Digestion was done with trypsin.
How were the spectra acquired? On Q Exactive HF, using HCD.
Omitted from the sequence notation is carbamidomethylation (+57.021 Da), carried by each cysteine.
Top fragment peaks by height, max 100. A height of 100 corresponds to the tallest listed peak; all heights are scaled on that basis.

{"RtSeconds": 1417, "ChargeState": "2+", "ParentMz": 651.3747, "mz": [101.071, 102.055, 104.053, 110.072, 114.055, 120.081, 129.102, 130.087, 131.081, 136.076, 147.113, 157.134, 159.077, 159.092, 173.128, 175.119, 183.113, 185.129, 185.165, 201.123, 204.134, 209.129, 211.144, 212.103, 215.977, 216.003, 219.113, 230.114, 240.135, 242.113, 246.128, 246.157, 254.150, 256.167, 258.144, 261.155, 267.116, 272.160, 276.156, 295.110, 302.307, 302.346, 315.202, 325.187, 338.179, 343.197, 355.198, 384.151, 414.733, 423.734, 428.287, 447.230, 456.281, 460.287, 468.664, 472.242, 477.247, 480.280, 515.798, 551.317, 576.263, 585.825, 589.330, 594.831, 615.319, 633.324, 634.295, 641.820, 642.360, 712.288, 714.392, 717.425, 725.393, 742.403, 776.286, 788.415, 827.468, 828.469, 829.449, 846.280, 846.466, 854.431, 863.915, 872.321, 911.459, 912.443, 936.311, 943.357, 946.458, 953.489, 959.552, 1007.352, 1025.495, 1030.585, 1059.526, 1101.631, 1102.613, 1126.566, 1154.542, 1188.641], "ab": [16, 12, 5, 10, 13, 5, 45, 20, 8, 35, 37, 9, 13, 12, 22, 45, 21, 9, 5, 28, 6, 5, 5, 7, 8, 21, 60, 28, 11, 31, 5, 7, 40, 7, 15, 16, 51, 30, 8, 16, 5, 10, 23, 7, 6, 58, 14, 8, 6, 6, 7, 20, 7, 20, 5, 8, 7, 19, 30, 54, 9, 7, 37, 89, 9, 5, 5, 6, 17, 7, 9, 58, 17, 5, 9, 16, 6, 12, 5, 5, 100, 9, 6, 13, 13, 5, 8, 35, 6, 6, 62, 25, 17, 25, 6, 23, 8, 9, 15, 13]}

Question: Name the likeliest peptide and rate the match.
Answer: ISAAIEKETIAR [high]

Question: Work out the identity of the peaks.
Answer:
- Imm-E, 102.06
- internal-SA-CO, 131.08
- internal-AI-CO, 157.13
- internal-SA, 159.08
- a2+, 173.13
- y1+, 175.12
- b2-H2O+, 183.11
- internal-AI, 185.13
- b2+, 201.12
- internal-SAA-H2O, 212.10
- internal-SAA, 230.11
- internal-EK-H2O, 240.14
- y2+, 246.16
- b3-H2O+, 254.15
- internal-AAI, 256.17
- internal-EK, 258.14
- b3+, 272.16
- a4+, 315.20
- b4-H2O+, 325.19
- b4+, 343.20
- y7-H2O++, 414.73
- y7++, 423.73
- a5+, 428.29
- b5+, 456.28
- y4+, 460.29
- y8++, 480.28
- y9++, 515.80
- y10++, 551.32
- y11-H2O++, 585.83
- y5+, 589.33
- y11++, 594.83
- y6+, 717.43
- y7+, 846.47
- y8+, 959.55
- y9+, 1030.59
- y10+, 1101.63

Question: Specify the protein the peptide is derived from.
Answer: Beta-giardin (QR46_3382, A0A132NR71), residues 196 to 207 (other genes whose proteins hold it: 4).

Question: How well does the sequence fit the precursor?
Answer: The error is -0.2 ppm relative to the theoretical m/z of 651.3748.

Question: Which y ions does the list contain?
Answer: y1, y2, y4, y5, y6, y7, y8, y9, y10 and y11.